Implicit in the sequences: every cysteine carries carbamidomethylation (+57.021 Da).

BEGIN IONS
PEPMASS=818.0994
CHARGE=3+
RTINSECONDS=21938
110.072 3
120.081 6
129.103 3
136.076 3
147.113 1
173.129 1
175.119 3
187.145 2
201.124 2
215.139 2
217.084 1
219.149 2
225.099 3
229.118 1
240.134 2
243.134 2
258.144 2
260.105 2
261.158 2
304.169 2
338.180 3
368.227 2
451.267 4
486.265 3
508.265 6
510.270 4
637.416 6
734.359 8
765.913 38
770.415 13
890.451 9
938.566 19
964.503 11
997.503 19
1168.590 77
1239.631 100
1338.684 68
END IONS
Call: HSILYGSLGSVVAGFGHFLFTSR
Estimated confidence: secure
Modified residues: none
Molecular formula: C115H170N30O30
Theoretical neutral mass: 2451.2699 Da
Mass error: +2.6 ppm
Intensity explained: 78%
Cleavages seen: 11 of 22
From protein: Cytochrome c oxidase assembly protein COX20, mitochondrial (COX20, Q5RI15)
Protein positions: 32-54
Protein's organism: Homo sapiens
Stretches of unproven order: H1-S2, Y5-S10, G14-F15, G16-H17, F18-L19, F20-S22
Identified fragments: {"H immonium": 110.072, "F immonium": 120.081, "Y immonium": 136.076, "int. SI-CO": 173.129, "y1": 175.119, "int. SI": 201.124, "b2": 225.099, "int. GSL-H2O": 240.134, "int. GSL": 258.144, "b3": 338.180, "b4": 451.267, "b10++": 508.265, "y4": 510.270, "y6": 770.415, "y7-NH3": 890.451, "y8": 964.503, "b10-H2O": 997.503, "y10": 1168.590, "y11": 1239.631, "y12": 1338.684}

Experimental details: Species in the dataset: Homo sapiens and Toxoplasma gondii RH. Digested with trypsin. Instrument for these spectra: Q Exactive HF.